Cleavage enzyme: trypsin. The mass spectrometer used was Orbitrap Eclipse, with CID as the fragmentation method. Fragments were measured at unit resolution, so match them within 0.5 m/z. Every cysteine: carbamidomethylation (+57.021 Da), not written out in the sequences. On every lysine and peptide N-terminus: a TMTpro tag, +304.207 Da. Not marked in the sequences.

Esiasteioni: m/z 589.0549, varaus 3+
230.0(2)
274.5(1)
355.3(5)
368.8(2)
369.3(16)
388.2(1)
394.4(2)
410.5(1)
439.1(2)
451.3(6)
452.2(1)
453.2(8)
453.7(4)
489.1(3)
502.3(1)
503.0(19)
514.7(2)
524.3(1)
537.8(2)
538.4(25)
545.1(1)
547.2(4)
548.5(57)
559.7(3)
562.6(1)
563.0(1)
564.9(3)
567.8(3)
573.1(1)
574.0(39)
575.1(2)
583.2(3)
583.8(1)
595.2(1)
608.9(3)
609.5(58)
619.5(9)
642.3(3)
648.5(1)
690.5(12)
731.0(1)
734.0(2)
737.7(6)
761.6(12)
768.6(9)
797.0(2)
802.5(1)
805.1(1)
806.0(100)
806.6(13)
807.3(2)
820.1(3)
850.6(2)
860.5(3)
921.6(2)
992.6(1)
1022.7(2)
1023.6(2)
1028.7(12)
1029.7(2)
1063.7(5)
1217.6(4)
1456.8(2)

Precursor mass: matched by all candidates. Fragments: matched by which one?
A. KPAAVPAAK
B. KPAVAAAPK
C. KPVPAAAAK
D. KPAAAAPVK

KPAVAAAPK, candidate B.

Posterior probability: 99%
Assigned peaks:
b(1)^2	369.3
y(1)	451.3
y(1)+i	452.2
b(3)^2	453.2
b(4)^2	503.0
b(5)^2	538.4
y(2)	548.5
b(6)-H2O^2	564.9
b(6)^2	574.0
prec-H2O^3	583.2
b(7)^2	609.5
y(3)	619.5
y(4)	690.5
b(1)	737.7
y(5)	761.6
a(2)	806.6
y(8)	1028.7
y(8)+i	1029.7